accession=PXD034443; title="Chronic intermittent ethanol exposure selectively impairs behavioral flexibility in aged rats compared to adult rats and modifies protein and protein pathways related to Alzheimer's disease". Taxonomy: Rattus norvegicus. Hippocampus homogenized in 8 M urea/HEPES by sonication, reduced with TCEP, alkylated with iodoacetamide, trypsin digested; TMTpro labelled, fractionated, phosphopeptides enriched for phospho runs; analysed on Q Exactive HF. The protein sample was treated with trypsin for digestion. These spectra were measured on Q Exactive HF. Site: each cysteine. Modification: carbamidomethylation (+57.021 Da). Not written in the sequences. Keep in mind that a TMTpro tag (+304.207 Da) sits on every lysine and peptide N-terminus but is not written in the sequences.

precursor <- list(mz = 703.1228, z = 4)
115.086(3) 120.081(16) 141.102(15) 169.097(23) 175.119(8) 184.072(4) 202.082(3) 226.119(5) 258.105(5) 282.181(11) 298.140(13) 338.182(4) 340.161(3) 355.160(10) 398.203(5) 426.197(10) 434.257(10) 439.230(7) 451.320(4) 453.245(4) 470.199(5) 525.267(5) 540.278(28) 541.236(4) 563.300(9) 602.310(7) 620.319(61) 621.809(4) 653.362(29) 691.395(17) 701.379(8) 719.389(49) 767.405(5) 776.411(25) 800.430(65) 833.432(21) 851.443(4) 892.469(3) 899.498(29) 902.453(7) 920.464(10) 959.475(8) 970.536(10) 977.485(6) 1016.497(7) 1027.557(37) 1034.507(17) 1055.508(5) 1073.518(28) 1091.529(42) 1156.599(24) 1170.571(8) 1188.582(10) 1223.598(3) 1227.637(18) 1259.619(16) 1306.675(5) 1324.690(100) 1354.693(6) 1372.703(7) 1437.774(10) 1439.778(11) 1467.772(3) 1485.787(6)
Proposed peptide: EEGVGGSGGGPALLPAEGAVFLTTYR
Probability: 99%
Mods: only the fixed ones
Molecular formula: C119[13C]7H198N30[15N]2O40
Calculated mass: 2808.4619 Da
Bonds covered: 25 of 25
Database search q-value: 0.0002
Measured neutral mass: 2808.462 Da
Order taken from the database: none
Fragment ions:
1324.690: y12+
800.430: y6+
620.319: b3+
719.389: b4+
1091.529: b10+
1027.557: y9+
899.498: y7+
653.362: y5+
540.278: y4+
1073.518: b10-H2O+
776.411: b5+
1156.599: y10+
169.097: internal-PA
833.432: b6+
1227.637: y11+
1034.507: b9+
691.395: a4+
1259.619: b12+
120.081: Imm-F
141.102: internal-PA-CO
298.140: internal-PAE
282.181: internal-PAL
1437.774: y13+
355.160: internal-PAEG
970.536: y8+
1188.582: b11+
426.197: internal-PAEGA
434.257: b1+
920.464: b7+
563.300: b2+
959.475: b8-H2O+
701.379: b4-H2O+
175.119: y1+
1170.571: b11-H2O+
439.230: y3+
1372.703: b13+
1016.497: b9-H2O+
602.310: b3-H2O+
902.453: b7-H2O+
977.485: b8+
1354.693: b13-H2O+
1485.787: b14+
226.119: internal-GPA
525.267: internal-PAEGAV
1306.675: y12-H2O+
184.072: internal-GGS-H2O
338.182: y2+
1467.772: b14-H2O+
202.082: internal-GGS
892.469: a7+